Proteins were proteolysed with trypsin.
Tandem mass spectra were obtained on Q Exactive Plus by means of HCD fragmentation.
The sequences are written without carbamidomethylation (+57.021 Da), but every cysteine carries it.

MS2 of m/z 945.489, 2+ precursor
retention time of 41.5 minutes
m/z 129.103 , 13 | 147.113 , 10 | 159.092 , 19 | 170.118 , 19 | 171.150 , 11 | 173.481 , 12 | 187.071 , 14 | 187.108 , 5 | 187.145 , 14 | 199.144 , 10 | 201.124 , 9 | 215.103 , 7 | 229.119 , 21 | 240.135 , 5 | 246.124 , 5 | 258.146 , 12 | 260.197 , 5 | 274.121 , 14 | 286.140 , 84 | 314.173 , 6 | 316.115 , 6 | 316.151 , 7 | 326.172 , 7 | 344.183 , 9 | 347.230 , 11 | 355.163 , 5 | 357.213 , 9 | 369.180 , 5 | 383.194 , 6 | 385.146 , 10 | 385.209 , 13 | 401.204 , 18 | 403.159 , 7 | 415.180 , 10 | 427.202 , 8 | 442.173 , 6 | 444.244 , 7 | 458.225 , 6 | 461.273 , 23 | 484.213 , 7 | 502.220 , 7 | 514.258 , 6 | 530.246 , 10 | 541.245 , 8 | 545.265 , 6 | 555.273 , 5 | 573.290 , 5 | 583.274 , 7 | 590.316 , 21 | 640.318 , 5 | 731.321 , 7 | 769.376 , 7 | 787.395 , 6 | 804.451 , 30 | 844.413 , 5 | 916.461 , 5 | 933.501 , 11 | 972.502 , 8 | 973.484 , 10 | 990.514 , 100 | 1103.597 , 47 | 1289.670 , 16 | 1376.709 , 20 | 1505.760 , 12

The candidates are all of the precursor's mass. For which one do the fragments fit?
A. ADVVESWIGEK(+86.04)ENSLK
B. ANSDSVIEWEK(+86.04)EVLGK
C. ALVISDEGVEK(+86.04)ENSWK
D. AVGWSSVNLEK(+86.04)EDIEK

A (ADVVESWIGEK(+86.04)ENSLK). b and y ions that find a matching peak: 14 for A, 1 for B, 1 for C and 1 for D.

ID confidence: 0.90
Peak annotations:
129.10	y1-H2O
147.11	y1
159.09	imm W
171.15	int. VV-CO
187.07	b2
187.11	int. DV-CO
199.14	int. VV
201.12	int. SL
215.10	int. DV
229.12	int. VE
246.12	int. SW-CO
258.15	a3
260.20	y2
274.12	int. SW
286.14	b3
314.17	int. DVV
316.15	int. VES
326.17	int. EK(+86.04)-H2O
344.18	int. EK(+86.04)
347.23	y3
357.21	a4
383.19	int. GEK(+86.04)-H2O
385.21	b4
401.20	int. GEK(+86.04)
403.16	int. ESW
444.24	y4-NH3
458.23	int. K(+86.04)EN
461.27	y4
530.25	int. GEK(+86.04)E
573.29	y5-NH3
583.27	b6-H2O
590.32	y5
804.45	y6
916.46	y7-NH3
972.50	y8-H2O
973.48	y8-NH3
990.51	y8
1103.60	y9
1289.67	y10
1376.71	y11
1505.76	y12